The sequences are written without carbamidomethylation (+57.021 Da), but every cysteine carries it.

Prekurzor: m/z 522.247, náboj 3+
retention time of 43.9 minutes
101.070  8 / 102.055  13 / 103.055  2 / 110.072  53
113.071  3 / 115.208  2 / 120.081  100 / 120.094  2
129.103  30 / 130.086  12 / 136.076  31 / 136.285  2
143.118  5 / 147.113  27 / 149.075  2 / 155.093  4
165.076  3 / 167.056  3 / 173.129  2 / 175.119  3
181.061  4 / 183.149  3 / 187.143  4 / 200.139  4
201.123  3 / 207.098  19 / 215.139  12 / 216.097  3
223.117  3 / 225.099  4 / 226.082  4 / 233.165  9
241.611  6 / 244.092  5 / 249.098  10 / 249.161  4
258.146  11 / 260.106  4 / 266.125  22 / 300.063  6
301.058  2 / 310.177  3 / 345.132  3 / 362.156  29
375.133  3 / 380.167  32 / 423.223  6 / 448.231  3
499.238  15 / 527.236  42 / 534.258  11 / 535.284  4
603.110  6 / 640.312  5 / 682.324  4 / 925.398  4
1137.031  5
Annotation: 120.081: Imm-F, 110.072: Imm-H, 527.236: b4, 380.167: b3, 129.103: y1-18, 362.156: b3-18, 147.113: y1, 266.125: b2, 499.238: a4, 102.055: Imm-E, 130.086: y1-17, 258.146: y2-18, 534.258: y4-17, 249.098: b2-17, 101.070: Imm-Q, 423.223: y3, 244.092: int. NE, 640.312: b5, 260.106: int. MQ, 925.398: y7, 682.324: y5, 226.082: int. NE-18, 375.133: int. NEM, 216.097: int. NE-28
Best hit: HQNFLNEMQFEK (high, 99%)
Mods: none
Molecular formula: C69H101N19O21S
Explained intensity: 73%
Bonds covered: 7 of 11
From protein: Aminopeptidase (TPE_0456, S5ZK53)
Location: 197-208

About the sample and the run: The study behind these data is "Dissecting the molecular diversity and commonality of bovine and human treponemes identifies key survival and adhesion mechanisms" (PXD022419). Conditions of this sample: organism: Treponema pedis; material: cell pellet. Peptides were generated by digestion with trypsin. Instrument | Q Exactive.